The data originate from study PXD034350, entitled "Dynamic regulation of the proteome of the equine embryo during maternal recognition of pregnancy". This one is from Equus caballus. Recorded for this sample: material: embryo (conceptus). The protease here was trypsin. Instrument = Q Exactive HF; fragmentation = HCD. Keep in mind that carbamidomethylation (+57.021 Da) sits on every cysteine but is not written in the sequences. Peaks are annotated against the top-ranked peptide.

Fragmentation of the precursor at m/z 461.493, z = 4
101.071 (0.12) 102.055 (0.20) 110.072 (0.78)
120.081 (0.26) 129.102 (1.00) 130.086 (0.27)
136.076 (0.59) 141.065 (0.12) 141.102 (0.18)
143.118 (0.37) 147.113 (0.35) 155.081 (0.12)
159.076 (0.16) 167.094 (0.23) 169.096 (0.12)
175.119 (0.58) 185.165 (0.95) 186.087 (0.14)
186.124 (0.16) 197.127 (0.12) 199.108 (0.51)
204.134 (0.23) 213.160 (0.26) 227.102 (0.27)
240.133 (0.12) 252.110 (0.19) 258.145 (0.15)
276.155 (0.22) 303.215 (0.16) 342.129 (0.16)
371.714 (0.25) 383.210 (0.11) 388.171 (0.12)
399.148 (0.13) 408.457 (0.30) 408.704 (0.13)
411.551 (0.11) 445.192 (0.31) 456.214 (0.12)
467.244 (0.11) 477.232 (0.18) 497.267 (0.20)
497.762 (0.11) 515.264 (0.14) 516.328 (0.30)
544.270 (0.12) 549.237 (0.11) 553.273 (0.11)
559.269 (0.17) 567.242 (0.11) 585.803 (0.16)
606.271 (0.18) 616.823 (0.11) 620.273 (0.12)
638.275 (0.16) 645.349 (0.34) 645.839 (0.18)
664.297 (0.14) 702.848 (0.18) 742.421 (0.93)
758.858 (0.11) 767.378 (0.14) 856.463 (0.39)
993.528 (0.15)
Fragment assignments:
y1+ +R	175.119
y2+ +K	303.215
y4+ +NV	516.328
y6+ +PE	742.421
y6++	371.714
y7+ +N	856.463
y8+ +H	993.528
y8++	497.267
y11++ +PAA	616.823
y11+++	411.551
y12++ +G	645.349
y13++ +D	702.848
y14++ +E	767.378
y15+++ +P	544.270
y15++++	408.457
b2+ +VI	213.160
y14-NH3++	758.858
a2+	185.165
PAA internal	240.133
PED internal	342.129
PEDG internal	399.148
PEDGPA internal	567.242
imm. E	102.055
imm. H	110.072
Sequences that fit:
#1 VIPEDGPAAHNPENVKR [0.99]
Mods: none
Intensity explained: 45%
From protein: 2-oxoglutarate dehydrogenase complex component E1 (OGDH, F6WSE2)
Precursor neutral mass: 1841.943 Da
Order not shown by the fragments: V1-I2, P7-A9, P12-E13, N14-V15